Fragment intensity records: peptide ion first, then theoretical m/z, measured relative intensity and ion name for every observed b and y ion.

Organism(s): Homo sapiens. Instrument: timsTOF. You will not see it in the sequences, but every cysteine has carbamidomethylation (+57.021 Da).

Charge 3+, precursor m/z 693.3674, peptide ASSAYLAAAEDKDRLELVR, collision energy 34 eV
(317.146 2915) [b4+]
(387.271 5068) [y3+]
(480.209 2556) [b5+]
(514.814 5830) [y8++]
(572.328 4395) [y9++]
(593.293 3542) [b6+]
(664.330 3452) [b7+]
(672.367 2734) [y11++]
(707.886 4663) [y12++]
(743.405 8071) [y13++]
(799.947 7446) [y14++]
(881.478 10000) [y15++]
(916.997 2556) [y16++]
(952.492 4036) [b18++]
(960.513 1390) [y17++]
(1004.029 3364) [y18++]
(1028.621 1031) [y8+]

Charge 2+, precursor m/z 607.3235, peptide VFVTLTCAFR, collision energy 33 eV
(247.144 1949) [b2+]
(322.187 5044) [y2+]
(346.213 2966) [b3+]
(393.224 3601) [y3+]
(447.260 2246) [b4+]
(553.255 2627) [y4+]
(654.303 9575) [y5+]
(661.392 2754) [b6+]
(767.387 7329) [y6+]
(868.435 7500) [y7+]
(892.460 1229) [b8+]
(967.503 10000) [y8+]
(1039.528 1483) [b9+]
(1114.571 3179) [y9+]

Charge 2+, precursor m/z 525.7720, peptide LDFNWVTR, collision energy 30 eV
(229.118 2712) [b2+]
(276.167 1976) [y2+]
(375.235 2094) [y3+]
(376.187 1279) [b3+]
(490.230 2131) [b4+]
(561.314 8525) [y4+]
(675.357 10000) [y5+]
(676.309 3838) [b5+]
(822.426 7207) [y6+]
(937.453 4651) [y7+]

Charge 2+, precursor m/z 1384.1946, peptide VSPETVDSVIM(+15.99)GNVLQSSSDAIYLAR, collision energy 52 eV
(246.156 9199) [y2+]
(359.240 8501) [y3+]
(522.303 6899) [y4+]
(613.319 6899) [b6+]
(635.388 7300) [y5+]
(706.425 3201) [y6+]
(728.346 4700) [b7+]
(815.378 6401) [b8+]
(908.484 8398) [y8+]
(914.447 10000) [b9+]
(995.516 6899) [y9+]
(1027.531 5298) [b10+]
(1082.548 8599) [y10+]
(1174.566 5400) [b11+]
(1210.606 3899) [y11+]
(1323.690 6299) [y12+]
(1345.630 5601) [b13+]
(1444.699 7900) [b14+]
(1557.783 2700) [b15+]

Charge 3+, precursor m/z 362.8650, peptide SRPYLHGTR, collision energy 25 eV
(235.627 6987) [y4++]
(244.140 3494) [b2+]
(333.188 10000) [y3+]
(341.193 1687) [b3+]
(377.703 3816) [b6++]
(422.227 4097) [y7++]
(470.247 7910) [y4+]
(504.257 8154) [b4+]
(583.331 4619) [y5+]
(617.341 4819) [b5+]
(746.394 3816) [y6+]